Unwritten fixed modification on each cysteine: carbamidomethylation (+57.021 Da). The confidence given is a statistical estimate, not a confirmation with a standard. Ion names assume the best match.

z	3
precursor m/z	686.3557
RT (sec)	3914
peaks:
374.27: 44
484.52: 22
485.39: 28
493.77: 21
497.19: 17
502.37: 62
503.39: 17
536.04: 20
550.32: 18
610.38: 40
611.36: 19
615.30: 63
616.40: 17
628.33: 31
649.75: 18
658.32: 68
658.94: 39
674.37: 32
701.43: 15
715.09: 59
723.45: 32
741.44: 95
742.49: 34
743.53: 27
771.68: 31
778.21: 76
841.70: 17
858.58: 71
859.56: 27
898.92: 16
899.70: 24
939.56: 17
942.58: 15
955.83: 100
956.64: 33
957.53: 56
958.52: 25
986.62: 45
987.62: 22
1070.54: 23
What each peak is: y3 (374.27); y8 2+ (493.77); b5-H2O (497.19); y4 (502.37); y4 M+1 (503.39); b10 2+ (536.04); y9 2+ (550.32); b6-H2O (610.38); y5 or y10 2+ (615.30); b6 (628.33); y11 2+ (658.32); y12 2+ (715.09); b7-H2O (723.45); b7 (741.44); b7 M+1 (742.49); y6 (743.53); y13 2+ (771.68); b14 2+ (778.21); y7 (858.58); y7 M+1 (859.56); b16 2+ (898.92); b17 2+ (955.83); b9 (957.53); b9 M+1 (958.52); y8 (986.62); y8 M+1 (987.62); b10 (1070.54)
Sequences that fit:
- EGAEQIISEIQN[+0.9840]QLQNLK isolated at M+1 (confidence 90%)
PTMs: deamidation on N12 | Cleavages seen: 11 of 17 | Source protein: Transition state regulatory protein AbrB (abrB, P08874) | Residues: 79-96 | Taxon: Bacillus subtilis | Neutral mass: 2056.045 Da (M+1 peak) | Stretches of unproven order: E1-Q5, S8-E9, Q13-L14

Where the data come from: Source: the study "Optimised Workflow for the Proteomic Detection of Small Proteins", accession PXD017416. The sample was taken from Bacillus subtilis subsp. subtilis str. 168. Digestion enzyme: trypsin. Fragment ions were generated by CID. Fragments were measured at unit resolution, so match them within 0.5 m/z.